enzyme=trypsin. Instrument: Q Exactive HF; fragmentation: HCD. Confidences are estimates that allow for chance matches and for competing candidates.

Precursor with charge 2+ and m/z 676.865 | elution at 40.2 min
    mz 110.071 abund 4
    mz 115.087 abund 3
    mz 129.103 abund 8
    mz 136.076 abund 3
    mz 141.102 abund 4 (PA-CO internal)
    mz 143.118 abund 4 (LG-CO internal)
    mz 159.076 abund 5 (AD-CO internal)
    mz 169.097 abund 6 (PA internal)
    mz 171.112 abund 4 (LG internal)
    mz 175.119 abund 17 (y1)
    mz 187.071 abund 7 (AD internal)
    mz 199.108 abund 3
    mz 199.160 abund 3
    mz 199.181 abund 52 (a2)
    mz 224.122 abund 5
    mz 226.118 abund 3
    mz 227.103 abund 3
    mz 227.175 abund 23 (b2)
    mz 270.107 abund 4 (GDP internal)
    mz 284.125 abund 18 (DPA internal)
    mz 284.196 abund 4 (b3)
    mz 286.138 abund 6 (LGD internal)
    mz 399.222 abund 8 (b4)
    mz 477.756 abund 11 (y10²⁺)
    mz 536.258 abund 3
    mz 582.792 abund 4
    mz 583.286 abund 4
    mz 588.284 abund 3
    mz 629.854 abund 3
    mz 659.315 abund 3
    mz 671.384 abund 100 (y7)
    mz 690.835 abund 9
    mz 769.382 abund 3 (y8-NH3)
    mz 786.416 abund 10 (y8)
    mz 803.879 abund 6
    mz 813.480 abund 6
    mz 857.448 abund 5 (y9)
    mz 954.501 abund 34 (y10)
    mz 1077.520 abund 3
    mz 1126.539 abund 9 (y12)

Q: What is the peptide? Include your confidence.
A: LLGDPADPGSLAAR [0.99]

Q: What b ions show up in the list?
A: b2, b3 and b4.